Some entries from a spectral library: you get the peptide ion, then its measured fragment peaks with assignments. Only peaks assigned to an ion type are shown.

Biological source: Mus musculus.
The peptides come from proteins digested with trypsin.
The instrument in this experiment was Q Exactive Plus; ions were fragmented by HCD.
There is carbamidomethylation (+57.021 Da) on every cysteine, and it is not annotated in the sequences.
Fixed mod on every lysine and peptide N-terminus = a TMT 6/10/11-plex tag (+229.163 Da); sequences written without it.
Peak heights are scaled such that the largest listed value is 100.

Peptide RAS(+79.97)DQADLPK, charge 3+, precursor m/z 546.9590
{230.170, 34} <tag ion>
{237.168, 21} <y2++>
{263.669, 16} <b3-H3PO4++>
{321.182, 53} <b4-H3PO4++>
{370.171, 13} <b4++>
{376.276, 30} <y1>
{385.210, 11} <b5-H3PO4++>
{434.199, 15} <b5++>
{473.329, 100} <y2>
{478.244, 52} <b7-H3PO4++>
{514.300, 64} <precursor-H3PO4+++>
{527.232, 32} <b7++>
{534.787, 9} <b8-H3PO4++>
{541.290, 6} <precursor-NH3+++>
{586.412, 21} <y3>
{641.352, 5} <b4-H3PO4>
{701.444, 9} <y4>
{772.475, 8} <y5>
{900.533, 5} <y6>
{955.486, 9} <b7-H3PO4>
Conf.: very high, 99%

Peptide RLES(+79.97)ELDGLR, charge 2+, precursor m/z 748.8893
{102.056, 1} <immonium E>
{112.087, 2} <immonium R-NH3>
{158.092, 2} <y1-NH3>
{175.119, 9} <y1>
{230.170, 7} <tag ion>
{345.224, 25} <y3>
{386.271, 3} <b1>
{527.790, 2} <b7-H3PO4++>
{573.336, 2} <y5>
{628.399, 3} <b3>
{697.423, 2} <b4-H3PO4>
{699.899, 100} <precursor-H3PO4++>
{702.378, 2} <y6>
{739.881, 1} <precursor-H2O++>
{771.401, 2} <y7-H3PO4>
{826.460, 1} <b5-H3PO4>
{900.443, 1} <y8-H3PO4>
{1013.525, 2} <y9-H3PO4>
{1054.573, 10} <b7-H3PO4>
Conf.: very high, 99%